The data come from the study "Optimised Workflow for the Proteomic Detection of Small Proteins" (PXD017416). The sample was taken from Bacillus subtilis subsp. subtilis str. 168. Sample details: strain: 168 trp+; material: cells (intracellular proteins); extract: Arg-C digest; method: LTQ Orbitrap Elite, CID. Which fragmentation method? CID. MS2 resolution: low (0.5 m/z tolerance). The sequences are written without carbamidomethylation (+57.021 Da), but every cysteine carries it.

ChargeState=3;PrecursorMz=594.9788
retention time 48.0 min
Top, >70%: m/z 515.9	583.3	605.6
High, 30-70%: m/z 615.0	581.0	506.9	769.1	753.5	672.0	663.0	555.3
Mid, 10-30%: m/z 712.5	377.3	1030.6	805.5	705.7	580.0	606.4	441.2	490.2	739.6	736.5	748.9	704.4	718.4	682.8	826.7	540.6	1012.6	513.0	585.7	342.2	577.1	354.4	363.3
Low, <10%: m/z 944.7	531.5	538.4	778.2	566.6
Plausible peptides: {"IDIVNPTPQTVDALMR": 0.99}
Modifications: none
Formula: C77H131N21O25S
Calculated monoisotopic mass: 1781.9346 Da
Mass error: -11.2 ppm
Intensity explained: 59%
Backbone bonds with an ion: 12 of 15
From protein: Small ribosomal subunit protein uS10 (rpsJ, P21471)
Protein's organism: Bacillus subtilis
Measured neutral mass: 1781.915 Da
Termini: one end was not made by the enzyme
Ion assignments: 490.2 (y4+), 605.6 (y5+), 704.4 (y6+), 805.5 (y7+), 1030.6 (y9+), 515.9 (y9++), 566.6 (y10++), 615.0 (y11++), 672.0 (y12++), 778.2 (y14++), 342.2 (b3+), 441.2 (b4+), 555.3 (b5+), 753.5 (b7+), 540.6 (b10++), 682.8 (b13++), 739.6 (b14++), 538.4 (b5-NH3+), 736.5 (b7-NH3+), 531.5 (b10-H2O++), 581.0 (b11-H2O++), 606.4 (y5+ M+1)